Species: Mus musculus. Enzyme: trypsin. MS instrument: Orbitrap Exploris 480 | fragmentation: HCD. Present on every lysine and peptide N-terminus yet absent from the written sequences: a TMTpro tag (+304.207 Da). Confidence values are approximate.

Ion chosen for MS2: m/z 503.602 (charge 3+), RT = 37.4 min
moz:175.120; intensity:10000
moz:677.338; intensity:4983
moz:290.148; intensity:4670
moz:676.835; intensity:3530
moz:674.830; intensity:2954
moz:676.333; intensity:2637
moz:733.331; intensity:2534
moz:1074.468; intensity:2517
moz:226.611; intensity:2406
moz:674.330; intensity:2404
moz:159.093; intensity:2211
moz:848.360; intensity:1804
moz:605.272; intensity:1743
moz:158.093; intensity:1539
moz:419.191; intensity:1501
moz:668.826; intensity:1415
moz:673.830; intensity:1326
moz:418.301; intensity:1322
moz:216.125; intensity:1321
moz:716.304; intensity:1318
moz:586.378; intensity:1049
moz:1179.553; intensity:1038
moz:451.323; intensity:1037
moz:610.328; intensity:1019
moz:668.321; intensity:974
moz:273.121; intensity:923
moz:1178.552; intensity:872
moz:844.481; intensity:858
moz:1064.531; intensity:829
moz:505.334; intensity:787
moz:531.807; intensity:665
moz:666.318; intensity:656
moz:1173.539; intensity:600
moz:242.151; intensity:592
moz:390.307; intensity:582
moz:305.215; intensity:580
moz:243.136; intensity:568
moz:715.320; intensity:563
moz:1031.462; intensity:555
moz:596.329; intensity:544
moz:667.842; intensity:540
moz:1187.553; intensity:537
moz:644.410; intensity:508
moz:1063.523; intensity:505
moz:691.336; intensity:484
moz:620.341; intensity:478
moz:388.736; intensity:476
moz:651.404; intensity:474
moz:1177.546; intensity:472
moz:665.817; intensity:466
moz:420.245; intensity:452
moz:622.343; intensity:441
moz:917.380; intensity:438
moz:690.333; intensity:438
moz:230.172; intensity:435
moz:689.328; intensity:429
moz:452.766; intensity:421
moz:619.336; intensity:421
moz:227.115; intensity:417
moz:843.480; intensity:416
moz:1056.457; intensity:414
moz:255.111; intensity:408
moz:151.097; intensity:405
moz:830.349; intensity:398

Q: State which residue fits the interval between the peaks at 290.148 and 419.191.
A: The residue mass of glutamate (E) is 129.043, which matches the gap of 129.043.

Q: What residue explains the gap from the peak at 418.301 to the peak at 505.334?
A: The step is 87.033; serine (S) has residue mass 87.032 and matches it.

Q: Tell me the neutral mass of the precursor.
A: Mass (neutral) 1507.784 Da, computed as (m/z − 1.00728) × 3.

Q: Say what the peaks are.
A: {"158.093": "y1-NH3", "159.093": "immonium W", "175.120": "y1", "273.121": "y2-NH3", "290.148": "y2", "305.215": "tag ion", "388.736": "b4++", "390.307": "a1", "418.301": "b1", "419.191": "y3", "452.766": "b5++", "505.334": "b2", "605.272": "y4", "610.328": "b7++", "644.410": "b3-NH3", "667.842": "b8++", "715.320": "y5-H2O", "716.304": "y5-NH3", "733.331": "y5", "830.349": "y6-H2O", "848.360": "y6", "1074.468": "y8-NH3"}

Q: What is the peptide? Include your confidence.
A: LSRDQWEDR
Confidence: 99%
Could also be: none close